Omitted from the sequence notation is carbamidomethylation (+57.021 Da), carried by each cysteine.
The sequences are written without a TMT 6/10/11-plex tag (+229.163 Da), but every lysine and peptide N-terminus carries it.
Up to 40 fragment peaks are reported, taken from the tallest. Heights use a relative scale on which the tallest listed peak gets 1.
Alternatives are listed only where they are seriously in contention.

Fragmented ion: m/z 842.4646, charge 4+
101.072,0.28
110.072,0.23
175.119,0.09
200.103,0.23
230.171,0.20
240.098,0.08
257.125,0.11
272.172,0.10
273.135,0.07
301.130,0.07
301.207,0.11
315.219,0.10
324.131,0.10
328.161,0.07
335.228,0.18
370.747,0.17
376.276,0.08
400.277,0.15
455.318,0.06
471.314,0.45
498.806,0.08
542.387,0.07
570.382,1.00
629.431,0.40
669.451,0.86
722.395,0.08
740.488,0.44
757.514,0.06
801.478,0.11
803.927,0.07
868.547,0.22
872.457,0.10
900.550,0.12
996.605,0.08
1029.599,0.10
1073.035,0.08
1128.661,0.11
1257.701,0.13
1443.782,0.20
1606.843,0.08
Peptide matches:
* AVAVVAQQLLSQGEHYWEVEVGDKPR, almost certain
Formula: C146[13C]8H242N38[15N]2O44 | Error: +4.6 ppm | Bonds covered: 20 of 25 | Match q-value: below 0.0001 | From protein: Tripartite motif-containing protein 72 (Trim72, Q1XH17) | Protein positions: 331-356 | Measured neutral mass: 3365.829 Da | Order not fixed by the main ion series: S11-E14, G22-D23
Ion assignments: 101.072 is imm(Q), 110.072 is imm(H), 175.119 is y1, 200.103 is internal AQ, 230.171 is tag ion, 257.125 is internal QQ, 272.172 is y2, 273.135 is internal HY-CO, 301.130 is internal HY, 301.207 is b1, 315.219 is y3^2+, 324.131 is internal GEH, 328.161 is internal AQQ, 400.277 is b2, 455.318 is internal KP, 471.314 is b3, 542.387 is a4, 570.382 is b4, 629.431 is y3, 669.451 is b5, 722.395 is y10^2+, 740.488 is b6, 801.478 is y5, 803.927 is y11^2+, 868.547 is b7, 872.457 is y12^2+, 900.550 is y6, 996.605 is b8, 1029.599 is y7, 1073.035 is y16^2+, 1128.661 is y8, 1257.701 is y9, 1443.782 is y10, 1606.843 is y11

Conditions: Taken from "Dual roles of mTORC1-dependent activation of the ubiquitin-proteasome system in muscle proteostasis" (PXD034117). The sample is from Mus musculus. Experimental condition: material: skeletal muscle. Proteins were proteolysed with trypsin. The experiment used Q Exactive HF as its mass spectrometer.